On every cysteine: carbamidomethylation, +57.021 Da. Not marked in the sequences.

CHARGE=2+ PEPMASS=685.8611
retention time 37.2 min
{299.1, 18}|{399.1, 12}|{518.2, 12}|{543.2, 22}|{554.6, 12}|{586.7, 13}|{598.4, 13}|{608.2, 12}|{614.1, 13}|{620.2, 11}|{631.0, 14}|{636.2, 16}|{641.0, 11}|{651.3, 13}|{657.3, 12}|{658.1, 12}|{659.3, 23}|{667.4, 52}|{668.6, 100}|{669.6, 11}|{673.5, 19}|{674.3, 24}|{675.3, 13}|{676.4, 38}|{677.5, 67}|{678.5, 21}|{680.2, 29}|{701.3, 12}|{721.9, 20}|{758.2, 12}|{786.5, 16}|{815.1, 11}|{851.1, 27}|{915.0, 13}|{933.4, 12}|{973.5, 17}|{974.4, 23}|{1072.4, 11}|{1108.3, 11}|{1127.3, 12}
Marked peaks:
mz,ion
676.4,precursor-H2O^2
543.2,y5
299.1,b3
973.5,y9
614.1,b6
658.1,y6
1072.4,y10
Shortlist:
1. AQVVSEVDVEAPK	99%
PTMs: none
Chemical formula: C59H99N15O22
Theoretical neutral mass: 1369.7089 Da
Precursor error: -0.9 ppm
Explained intensity: 16%
Backbone bonds with an ion: 5 of 12
Observed mass: 1369.708 Da
Order taken from the database: A1-V3, S5-E6, V9-K13

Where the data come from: Enzyme: trypsin. Frag. method: CID. Fragment m/z values are accurate only to about 0.5.